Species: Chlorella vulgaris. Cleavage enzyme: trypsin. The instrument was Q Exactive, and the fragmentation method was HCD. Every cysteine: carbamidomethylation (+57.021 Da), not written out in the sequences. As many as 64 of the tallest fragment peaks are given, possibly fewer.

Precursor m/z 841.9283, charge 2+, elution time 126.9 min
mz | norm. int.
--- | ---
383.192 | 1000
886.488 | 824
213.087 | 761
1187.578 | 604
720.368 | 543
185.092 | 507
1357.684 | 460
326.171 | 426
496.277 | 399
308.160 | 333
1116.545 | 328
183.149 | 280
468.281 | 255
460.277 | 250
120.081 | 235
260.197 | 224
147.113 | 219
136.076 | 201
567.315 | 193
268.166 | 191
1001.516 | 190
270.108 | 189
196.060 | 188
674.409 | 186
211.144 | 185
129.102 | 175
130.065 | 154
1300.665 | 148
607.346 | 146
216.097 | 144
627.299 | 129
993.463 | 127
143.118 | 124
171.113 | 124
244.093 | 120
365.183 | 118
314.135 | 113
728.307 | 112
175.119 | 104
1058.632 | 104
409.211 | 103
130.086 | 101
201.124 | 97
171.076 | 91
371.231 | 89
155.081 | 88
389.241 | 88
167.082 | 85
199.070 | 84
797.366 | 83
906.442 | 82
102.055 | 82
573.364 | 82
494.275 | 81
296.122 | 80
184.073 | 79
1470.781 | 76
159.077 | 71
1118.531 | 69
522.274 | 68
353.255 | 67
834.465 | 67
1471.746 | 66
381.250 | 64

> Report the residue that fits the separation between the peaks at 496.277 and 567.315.
The spacing of 71.038 matches alanine (A), whose residue mass is 71.037.

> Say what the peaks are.
y1+ +K: 147.113
y2+ +L: 260.197
y3+ +E: 389.241
y4+ +A: 460.277
y5+ +L: 573.364
y6+ +T: 674.409
y8+ +PD: 886.488
y9+ +D: 1001.516
y10+ +D: 1116.545
y11+ +A: 1187.578
y12+ +L: 1300.665
y13+ +G: 1357.684
y14+ +L: 1470.781
b2+ +DP: 213.087
b3+ +L: 326.171
b4+ +G: 383.192
b5+ +L: 496.277
b6+ +A: 567.315
b8+ +DD: 797.366
y1-H2O+: 129.102
y1-NH3+: 130.086
y3-H2O+: 371.231
b3-H2O+: 308.160
b4-H2O+: 365.183
a2+: 185.092
a5+: 468.281
internal-LG-CO: 143.118
internal-LG: 171.113
internal-PL-CO: 183.149
internal-PL: 211.144
internal-PLG: 268.166
internal-PDT-H2O: 296.122
internal-PDT: 314.135
internal-PLGL: 381.250
internal-PDTLAE: 627.299
imm E: 102.055

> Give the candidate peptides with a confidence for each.
  DPLGLADDPDTLAELK (prob. 0.99)

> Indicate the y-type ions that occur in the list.
y1, y2, y3, y4, y5, y6, y8, y9, y10, y11, y12, y13 and y14.

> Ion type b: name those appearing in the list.
b2, b3, b4, b5, b6 and b8.